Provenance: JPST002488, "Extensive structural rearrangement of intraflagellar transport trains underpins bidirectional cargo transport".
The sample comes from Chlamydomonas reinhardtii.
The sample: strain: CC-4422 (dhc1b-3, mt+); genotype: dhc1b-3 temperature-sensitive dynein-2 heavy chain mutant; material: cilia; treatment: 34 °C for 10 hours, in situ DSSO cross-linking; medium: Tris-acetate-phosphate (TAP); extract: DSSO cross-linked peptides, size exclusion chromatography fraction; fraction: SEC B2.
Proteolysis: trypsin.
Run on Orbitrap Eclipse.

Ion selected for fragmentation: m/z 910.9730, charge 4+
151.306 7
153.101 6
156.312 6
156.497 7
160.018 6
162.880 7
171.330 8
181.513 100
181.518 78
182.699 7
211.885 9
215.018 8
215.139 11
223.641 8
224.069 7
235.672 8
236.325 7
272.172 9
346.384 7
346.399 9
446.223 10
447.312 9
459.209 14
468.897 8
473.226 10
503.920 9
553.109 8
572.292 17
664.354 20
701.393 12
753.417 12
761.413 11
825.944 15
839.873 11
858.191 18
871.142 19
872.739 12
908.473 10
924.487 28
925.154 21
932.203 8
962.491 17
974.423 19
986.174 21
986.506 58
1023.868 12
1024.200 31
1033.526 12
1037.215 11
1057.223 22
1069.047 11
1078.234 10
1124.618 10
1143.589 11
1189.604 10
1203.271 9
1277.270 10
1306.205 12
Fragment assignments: 986.506: y25^3+ M+1, 1024.200: y26^3+ M+1, 986.174: y25^3+, 962.491: y24^3+, 572.292: b5, 701.393: y6, 1023.868: y26^3+, 215.139: b2, 473.226: b4, 1124.618: y19^2+, 1189.604: y10
Call: ITEEVLADC[Carbamidomethyl]PHQAFRPLVYVLGFFHAVVQER - probable
PTMs: carbamidomethylation on C9
Chemical formula: C168H254N44O45S
Precursor mass error: -0.9 ppm
Matched intensity: 24%
Backbone bonds with an ion: 8 of 30
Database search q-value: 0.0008
Order not shown by the fragments: I1-T2, D8-Q12, A13-L21, G22-H25, A26-R31